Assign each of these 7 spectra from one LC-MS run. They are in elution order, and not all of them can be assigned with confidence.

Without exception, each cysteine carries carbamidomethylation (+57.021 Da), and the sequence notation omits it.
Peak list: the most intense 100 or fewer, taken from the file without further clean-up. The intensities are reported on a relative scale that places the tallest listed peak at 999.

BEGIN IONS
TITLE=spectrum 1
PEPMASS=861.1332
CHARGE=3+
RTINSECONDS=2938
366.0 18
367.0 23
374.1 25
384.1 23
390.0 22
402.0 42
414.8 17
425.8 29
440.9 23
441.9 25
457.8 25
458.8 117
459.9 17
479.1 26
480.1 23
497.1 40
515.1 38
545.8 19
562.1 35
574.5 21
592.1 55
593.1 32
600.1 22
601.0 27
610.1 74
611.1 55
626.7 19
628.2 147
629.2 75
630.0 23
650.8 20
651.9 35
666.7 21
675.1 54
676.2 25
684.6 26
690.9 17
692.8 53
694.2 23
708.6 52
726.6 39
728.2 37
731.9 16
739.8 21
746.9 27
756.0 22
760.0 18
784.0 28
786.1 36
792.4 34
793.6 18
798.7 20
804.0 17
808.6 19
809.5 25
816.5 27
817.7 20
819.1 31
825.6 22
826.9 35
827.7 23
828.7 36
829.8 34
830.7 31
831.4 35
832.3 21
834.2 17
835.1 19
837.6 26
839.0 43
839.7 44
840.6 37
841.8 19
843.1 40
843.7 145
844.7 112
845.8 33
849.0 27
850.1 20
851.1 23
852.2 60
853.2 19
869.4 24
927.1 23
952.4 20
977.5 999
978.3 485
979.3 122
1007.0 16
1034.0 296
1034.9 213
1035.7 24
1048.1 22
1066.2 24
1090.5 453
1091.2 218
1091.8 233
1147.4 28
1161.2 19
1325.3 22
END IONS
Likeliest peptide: SSGGILLPTTAQAKPQSGEVVAVGEGK
Confidence in the match: probable
Mass error: +0.7 ppm
Fragment matches: y(20)++ 977.5; y(22)++ 1090.5; y(21)++ 1034.0; b(7) 628.2; b(7) isotope 629.2; y(16)++ 792.4

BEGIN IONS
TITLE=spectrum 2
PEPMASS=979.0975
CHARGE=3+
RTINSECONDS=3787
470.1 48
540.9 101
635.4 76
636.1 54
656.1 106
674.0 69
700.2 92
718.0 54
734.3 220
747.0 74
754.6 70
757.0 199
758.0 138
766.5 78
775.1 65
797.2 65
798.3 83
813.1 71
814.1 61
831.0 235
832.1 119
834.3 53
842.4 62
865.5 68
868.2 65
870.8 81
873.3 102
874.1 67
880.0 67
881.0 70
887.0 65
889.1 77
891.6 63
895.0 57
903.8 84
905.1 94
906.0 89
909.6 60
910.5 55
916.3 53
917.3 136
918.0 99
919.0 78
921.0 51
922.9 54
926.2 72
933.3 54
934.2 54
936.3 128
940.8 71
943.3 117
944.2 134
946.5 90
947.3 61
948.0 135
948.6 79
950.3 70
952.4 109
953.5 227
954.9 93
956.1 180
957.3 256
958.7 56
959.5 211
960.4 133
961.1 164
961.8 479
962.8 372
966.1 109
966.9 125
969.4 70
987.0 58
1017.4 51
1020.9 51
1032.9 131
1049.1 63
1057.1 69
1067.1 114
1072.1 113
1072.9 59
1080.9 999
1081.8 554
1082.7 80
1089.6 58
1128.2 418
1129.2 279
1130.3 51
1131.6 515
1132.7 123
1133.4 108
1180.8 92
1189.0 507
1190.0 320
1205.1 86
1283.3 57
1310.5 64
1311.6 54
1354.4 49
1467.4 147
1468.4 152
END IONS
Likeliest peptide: EGEGWDTPDN(deam)GDEVEVHYTGTLLDGTK
Confidence in the match: probable
Mass error: +0.9 ppm
Fragment matches: y(20)++ 1080.9; y(21)++ 1131.6; y(22)++ 1189.0; y(25)+++ or y(17)++ 917.3; y(19)++ 1032.9; y(26)+++ 936.3; y(18)-H2O++ 966.1; y(16)++ 889.1; b(9)-H2O 969.4

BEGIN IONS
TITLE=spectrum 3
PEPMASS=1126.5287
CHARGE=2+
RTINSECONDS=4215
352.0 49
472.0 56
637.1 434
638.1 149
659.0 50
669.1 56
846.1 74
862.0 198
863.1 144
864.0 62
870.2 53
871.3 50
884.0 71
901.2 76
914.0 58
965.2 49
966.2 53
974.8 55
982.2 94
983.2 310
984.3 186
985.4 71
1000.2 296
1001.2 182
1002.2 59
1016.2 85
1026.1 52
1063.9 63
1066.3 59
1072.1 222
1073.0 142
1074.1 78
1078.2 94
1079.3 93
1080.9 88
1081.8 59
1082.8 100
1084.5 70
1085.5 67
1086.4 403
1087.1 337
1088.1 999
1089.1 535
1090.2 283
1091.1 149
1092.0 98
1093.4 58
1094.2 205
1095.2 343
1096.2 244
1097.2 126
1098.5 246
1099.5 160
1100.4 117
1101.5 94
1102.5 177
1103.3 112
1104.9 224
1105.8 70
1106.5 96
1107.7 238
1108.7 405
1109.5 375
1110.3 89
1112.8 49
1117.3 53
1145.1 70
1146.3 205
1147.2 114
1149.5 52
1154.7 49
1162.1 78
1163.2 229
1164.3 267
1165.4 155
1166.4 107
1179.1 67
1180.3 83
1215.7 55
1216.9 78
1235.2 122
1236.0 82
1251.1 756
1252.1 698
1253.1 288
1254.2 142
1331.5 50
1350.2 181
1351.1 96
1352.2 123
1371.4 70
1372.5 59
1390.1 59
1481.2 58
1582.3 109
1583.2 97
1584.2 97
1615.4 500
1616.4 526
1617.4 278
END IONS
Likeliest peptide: unknown

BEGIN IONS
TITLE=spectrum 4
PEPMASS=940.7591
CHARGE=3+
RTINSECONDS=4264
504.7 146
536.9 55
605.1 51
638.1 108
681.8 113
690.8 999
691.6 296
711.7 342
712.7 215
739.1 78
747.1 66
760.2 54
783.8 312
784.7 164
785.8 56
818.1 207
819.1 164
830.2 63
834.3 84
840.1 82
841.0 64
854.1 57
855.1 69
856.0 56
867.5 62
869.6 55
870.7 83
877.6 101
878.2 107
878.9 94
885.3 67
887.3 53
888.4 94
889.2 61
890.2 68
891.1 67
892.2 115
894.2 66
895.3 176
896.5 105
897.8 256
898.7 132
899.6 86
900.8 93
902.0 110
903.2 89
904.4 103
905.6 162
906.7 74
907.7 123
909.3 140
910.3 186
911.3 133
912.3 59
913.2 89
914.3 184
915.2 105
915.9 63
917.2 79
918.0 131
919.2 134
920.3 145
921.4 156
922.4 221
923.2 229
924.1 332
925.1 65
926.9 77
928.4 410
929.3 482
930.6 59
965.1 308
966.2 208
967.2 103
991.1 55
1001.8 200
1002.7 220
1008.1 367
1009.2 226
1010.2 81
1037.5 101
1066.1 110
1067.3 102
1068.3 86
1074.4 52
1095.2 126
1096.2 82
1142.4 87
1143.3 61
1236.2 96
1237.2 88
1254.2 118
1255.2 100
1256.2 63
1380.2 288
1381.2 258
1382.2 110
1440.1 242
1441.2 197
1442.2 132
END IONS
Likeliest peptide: MM(ox)EEPLAFTSTWPSTSPATTN(deam)GGYAR
Confidence in the match: favoured
Lower-ranked matches: M(ox)MEEPLAFTSTWPSTSPATTN(deam)GGYAR (outside chance)
Fragment matches for the leading candidate: y(14)++ 690.8; y(18)++ 928.4; y(10) 1008.1; y(15)++ 783.8; b(8) 965.1; y(14) 1380.2; y(14) isotope 1381.2; y(10) isotope 1009.2; b(8) isotope 966.2; b(7) 818.1; y(19)++ 1001.8; y(11) 1095.2; b(11) 1254.2; b(9) 1066.1; y(6) 638.1; y(20)++ 1037.5; y(17)++ 877.6; b(11) isotope 1255.2; b(11)-H2O 1236.2; b(11)-H2O isotope 1237.2; y(22)++ 1142.4; y(16)++ 834.3; y(11) isotope 1096.2; y(8) 840.1; y(7) 739.1; b(6) 747.1; b(15)-H2O++ 854.1; b(4) 536.9; b(13)-H2O++ 760.2

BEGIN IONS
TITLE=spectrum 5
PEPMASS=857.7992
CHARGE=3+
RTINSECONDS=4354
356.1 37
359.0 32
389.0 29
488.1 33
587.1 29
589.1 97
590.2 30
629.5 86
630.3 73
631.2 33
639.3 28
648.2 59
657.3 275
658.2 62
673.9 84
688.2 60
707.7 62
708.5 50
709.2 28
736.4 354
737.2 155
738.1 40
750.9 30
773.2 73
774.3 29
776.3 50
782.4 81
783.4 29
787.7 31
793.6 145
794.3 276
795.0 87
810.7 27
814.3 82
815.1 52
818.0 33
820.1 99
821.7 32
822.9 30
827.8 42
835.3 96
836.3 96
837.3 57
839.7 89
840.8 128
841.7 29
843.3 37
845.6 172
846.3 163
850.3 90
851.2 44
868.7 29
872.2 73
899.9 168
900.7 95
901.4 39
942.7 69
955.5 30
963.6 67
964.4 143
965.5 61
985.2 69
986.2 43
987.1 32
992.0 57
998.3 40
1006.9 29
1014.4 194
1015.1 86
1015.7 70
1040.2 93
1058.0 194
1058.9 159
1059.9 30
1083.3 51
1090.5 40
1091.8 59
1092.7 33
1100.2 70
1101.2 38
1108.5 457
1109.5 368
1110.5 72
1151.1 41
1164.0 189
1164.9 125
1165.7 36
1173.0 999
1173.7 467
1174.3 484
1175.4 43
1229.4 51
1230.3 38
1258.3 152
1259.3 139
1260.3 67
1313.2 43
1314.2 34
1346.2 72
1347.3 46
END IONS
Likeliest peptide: ILETSTQVIDGRPYYFVTVLTR
Confidence in the match: secure
Mass error: +0.5 ppm
Fragment matches: y(20)++ 1173.0; y(19)++ 1108.5; y(12)++ 736.4; y(13)++ 794.3; b(12)++ 657.3; y(18)++ 1058.0; y(17)++ 1014.4; y(20)-H2O++ 1164.0; y(15)++ 899.9; y(10) 1258.3; y(16)++ 964.4; y(10) isotope 1259.3; y(21)+++ 820.1; y(5) 589.1; y(7) 835.3; y(14)++ 850.3; y(20)+++ 782.4; b(8) 872.2; b(7) 773.2; y(11)++ 707.7; y(6) 688.2; b(17)++ 992.0; y(21)++ 1229.4; y(8) 998.3; b(3) 356.1; y(4) 488.1; y(5) isotope 590.2; b(7) isotope 774.3; y(3) 389.0

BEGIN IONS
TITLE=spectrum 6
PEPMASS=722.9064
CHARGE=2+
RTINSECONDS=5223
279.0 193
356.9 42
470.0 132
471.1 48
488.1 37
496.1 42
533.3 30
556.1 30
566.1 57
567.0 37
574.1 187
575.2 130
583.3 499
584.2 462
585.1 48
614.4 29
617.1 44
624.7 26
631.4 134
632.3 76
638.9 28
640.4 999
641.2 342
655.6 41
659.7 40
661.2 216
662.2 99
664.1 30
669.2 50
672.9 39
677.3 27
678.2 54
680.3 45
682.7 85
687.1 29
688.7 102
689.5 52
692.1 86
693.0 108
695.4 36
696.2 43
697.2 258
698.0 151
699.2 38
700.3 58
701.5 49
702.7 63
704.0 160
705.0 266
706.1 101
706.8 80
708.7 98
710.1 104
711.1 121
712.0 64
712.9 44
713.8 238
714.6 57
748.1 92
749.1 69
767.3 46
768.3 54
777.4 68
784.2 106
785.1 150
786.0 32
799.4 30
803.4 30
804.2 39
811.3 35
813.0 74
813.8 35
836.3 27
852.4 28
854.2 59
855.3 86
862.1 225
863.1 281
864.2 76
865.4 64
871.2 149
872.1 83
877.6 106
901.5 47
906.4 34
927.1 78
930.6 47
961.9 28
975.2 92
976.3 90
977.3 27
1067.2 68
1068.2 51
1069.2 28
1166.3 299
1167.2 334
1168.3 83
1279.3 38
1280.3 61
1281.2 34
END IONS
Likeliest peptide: LENIINSSPVVLF
Confidence in the match: secure
Mass error: +0.6 ppm
Fragment matches: b(5) 583.3; b(11) 1166.3; b(6) 697.2; prec-H2O++ 713.8; y(8) 862.1; y(6) 661.2; y(2) 279.0; y(5) 574.1; b(6) isotope 698.0; b(8) 871.2; b(4) 470.0; b(7) 784.2; y(6) isotope 662.2; y(7) 748.1; y(9) 975.2; b(8) isotope 872.1; b(8)-NH3 854.2; b(5)-NH3 566.1; b(4) isotope 471.1; b(3) 356.9

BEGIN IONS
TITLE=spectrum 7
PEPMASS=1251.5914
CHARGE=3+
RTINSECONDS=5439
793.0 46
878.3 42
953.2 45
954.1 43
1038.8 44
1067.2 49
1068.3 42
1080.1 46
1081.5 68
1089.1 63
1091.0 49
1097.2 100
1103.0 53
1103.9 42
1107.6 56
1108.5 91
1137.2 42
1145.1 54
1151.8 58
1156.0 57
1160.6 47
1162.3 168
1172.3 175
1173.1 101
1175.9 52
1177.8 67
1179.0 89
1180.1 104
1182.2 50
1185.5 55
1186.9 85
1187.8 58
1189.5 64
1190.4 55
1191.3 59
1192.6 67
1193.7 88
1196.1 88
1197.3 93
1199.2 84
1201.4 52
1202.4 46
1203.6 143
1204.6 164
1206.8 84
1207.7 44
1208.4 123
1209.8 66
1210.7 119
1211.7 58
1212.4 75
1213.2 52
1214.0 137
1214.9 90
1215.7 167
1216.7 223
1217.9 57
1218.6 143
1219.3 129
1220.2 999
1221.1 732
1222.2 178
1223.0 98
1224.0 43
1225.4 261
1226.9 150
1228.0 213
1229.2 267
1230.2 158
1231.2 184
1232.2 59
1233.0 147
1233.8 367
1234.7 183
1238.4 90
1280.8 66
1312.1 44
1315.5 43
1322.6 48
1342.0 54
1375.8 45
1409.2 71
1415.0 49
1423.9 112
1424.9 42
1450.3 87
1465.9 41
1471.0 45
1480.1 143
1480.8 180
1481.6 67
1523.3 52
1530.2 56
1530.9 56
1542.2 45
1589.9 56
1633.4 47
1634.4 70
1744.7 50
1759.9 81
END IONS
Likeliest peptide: DM(ox)DSDLVLDTDGDPLEVGSEYYIHAAMLPQVIGR selected as M+2
Confidence in the match: uncertain
Fragment matches: y(21)++ 1172.3; b(11)-H2O 1218.6; y(27)++ 1480.1; y(26)++ 1423.9; y(11) 1192.6; y(19)++ 1067.2

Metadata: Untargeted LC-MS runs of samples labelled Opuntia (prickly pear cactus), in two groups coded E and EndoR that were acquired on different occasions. Peptides were produced with trypsin as the protease. Fragmentation method: CID. The fragment scans are low resolution (about ±0.5 m/z).